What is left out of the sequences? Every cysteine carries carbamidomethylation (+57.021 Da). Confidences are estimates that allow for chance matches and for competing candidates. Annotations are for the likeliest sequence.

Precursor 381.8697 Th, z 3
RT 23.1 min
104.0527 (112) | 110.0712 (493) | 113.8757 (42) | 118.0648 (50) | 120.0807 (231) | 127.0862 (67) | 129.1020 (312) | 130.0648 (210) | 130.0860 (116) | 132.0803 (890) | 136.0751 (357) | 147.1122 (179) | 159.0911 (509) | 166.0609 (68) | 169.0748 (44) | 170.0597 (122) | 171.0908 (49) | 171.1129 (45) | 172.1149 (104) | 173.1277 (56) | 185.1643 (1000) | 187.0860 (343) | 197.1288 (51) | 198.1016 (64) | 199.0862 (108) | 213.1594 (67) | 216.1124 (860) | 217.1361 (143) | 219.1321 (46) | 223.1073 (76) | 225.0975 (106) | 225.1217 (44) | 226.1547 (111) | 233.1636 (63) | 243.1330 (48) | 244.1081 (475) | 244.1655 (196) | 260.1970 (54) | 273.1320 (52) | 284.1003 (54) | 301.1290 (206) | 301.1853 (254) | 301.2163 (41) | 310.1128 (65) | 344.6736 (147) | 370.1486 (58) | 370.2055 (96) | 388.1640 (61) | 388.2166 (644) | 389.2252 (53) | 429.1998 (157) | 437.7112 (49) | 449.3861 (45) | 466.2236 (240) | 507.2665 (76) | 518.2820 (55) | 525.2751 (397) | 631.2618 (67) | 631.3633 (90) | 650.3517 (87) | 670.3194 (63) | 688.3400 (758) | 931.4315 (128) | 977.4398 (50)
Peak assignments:
H immonium 110.0712
y1-H2O 129.1020
y1-NH3 130.0860
Y immonium 136.0751
y1 147.1122
W immonium 159.0911
internal-IG 171.1129
a2 185.1643
b2 213.1594
internal-GW-CO 216.1124
internal-HS 225.0975
y2-H2O 226.1547
internal-GW 244.1081
y2 244.1655
internal-YH-CO 273.1320
internal-YH 301.1290
y3 301.1853
y6^2+ 344.6736
y4-H2O 370.2055
y4 388.2166
y7-NH3^2+ 429.1998
y7^2+ 437.7112
y8^2+ 466.2236
y5-H2O 507.2665
y5 525.2751
y6-H2O 670.3194
y6 688.3400
y8 931.4315
Assignment: VIGWYHSGPK [confident]
Mods: none
Calculated mass: 1142.5873 Da
Bond coverage: 8 of 9
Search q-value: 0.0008
From protein: Proteasome regulatory particle lid subunit (DASC09_044240, A0AAV5QQV5)
Measured neutral mass: 1142.587 Da

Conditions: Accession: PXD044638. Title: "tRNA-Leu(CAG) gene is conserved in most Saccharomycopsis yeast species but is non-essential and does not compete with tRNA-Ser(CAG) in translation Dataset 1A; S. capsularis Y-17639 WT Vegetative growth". In terms of species, the sample is from Saccharomycopsis capsularis. Experimental condition: strain: NRRL Y-17639; genotype: wild type; material: cells; medium: YPD agar; time: vegetative growth, 3 days. Digest: trypsin. MS2 spectra: HCD, acquired on Q Exactive.